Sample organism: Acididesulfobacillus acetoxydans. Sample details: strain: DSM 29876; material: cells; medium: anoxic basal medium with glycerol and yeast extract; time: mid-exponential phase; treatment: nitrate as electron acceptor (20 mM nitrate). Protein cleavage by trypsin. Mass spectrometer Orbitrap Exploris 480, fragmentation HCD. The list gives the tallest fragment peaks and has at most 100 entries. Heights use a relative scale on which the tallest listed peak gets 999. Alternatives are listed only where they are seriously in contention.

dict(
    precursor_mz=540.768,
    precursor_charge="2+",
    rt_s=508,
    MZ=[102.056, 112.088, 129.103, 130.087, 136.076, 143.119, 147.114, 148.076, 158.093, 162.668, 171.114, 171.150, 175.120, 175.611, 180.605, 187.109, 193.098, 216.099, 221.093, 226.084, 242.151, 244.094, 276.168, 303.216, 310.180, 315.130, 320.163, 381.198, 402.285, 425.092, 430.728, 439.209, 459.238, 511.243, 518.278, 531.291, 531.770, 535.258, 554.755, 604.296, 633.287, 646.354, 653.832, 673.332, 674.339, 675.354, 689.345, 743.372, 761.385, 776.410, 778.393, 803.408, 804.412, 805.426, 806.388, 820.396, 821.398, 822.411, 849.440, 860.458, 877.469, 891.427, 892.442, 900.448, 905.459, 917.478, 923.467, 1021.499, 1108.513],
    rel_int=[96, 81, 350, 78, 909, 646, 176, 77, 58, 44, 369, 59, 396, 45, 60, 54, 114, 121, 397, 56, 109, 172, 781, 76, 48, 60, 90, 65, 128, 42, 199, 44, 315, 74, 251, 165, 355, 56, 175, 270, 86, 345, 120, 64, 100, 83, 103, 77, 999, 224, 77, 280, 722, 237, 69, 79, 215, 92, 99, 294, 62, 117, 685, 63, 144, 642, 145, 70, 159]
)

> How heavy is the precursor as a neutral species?
1079.521 Da = 2 × (m/z − 1.00728).

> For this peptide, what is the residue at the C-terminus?
K (lysine).

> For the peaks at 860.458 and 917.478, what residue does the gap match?
The gap is 57.020, which matches glycine (G), residue mass 57.021.

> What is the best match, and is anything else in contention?
YGVDDEVRK
Probability correct: 0.90

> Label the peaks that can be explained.
  147.114 y1
  303.216 y2
  402.285 y3
  646.354 y5
  761.385 y6
  381.198 y6++
  860.458 y7
  430.728 y7++
  917.478 y8
  459.238 y8++
  221.093 b2
  320.163 b3
  129.103 y1-H2O
  130.087 y1-NH3
  743.372 y6-H2O
  900.448 y8-NH3
  193.098 a2
  531.770 precursor-H2O++
  102.056 immonium E
  112.088 immonium R-NH3
  136.076 immonium Y

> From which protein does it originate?
Ribonuclease G (DEACI_1220, A0ABP1XDB1), residues 267 to 275; number of other genes with the same peptide: 1.

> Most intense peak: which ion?
The peak at m/z 761.385 is y6: the last 6 residues (DDEVRK), charge 1+.

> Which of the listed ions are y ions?
y1, y2, y3, y5, y6, y7 and y8.

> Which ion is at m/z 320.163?
m/z: 320.163 | Ion: b3 | Description: the first 3 residues (YGV), charge 1+